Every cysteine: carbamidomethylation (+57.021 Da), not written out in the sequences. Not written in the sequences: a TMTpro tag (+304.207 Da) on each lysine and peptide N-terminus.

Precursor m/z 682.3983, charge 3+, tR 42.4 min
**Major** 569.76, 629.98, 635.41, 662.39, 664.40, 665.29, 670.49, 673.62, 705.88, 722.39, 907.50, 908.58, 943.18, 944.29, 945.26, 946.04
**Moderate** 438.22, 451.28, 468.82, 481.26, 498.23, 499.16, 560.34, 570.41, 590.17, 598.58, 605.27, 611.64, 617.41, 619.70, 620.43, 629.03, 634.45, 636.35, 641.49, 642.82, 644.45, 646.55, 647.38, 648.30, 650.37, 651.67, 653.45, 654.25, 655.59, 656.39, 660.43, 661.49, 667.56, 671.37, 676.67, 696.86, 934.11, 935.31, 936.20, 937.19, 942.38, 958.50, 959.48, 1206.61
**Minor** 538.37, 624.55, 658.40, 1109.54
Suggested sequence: KAQSDGQSPSK
Confidence: 99%
Modified residues: only the fixed ones
Molecular formula: C69[13C]21H152N18[15N]6O28
Calculated mass: 2044.1735 Da
Mass error: -0.2 ppm
Bonds covered: 8 of 10
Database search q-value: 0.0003
Protein match: A-kinase anchor protein 9 (AKAP9, Q99996)
Position in protein: 24-34
Protein's organism: Homo sapiens
Residues whose order the peaks leave open: K1-A2, S4-D5
Assigned peaks: 451.28 y1, 538.37 y2, 635.41 y3, 722.39 y4, 907.50 y6, 1109.54 y8, 619.70 y9++, 468.82 b3++, 569.76 b5++, 598.58 b6++, 662.39 b7++, 705.88 b8++, 617.41 y3-H2O, 676.67 precursor-H2O+++, 636.35 y3 iso1

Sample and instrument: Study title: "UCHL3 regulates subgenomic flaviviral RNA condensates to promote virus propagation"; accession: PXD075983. The origin of the sample is Homo sapiens. The study asks which host proteins associate with Zika virus subgenomic flaviviral RNA (sfRNA) during infection. HEK293 cells expressing a BoxB-tagged sfRNA or a control RNA motif together with the BASU biotin ligase were infected with Zika virus or mock-infected, and biotinylated proteins were captured on streptavidin and quantified by isobaric-labelled LC-MS/MS. Sample conditions: strain: HEK293; material: streptavidin pulldown of cell lysate; extract: biotinylated proteins (BASU proximity labelling, streptavidin enrichment); mixed conditions: ZIKV sfRNA-BoxB or control RNA motif, Zika virus or mock infection. Cleaved with trypsin. The fragmentation method was CID, and the measurements were made on Q Exactive HF. Low-resolution MS/MS; allow 0.5 m/z on fragment masses.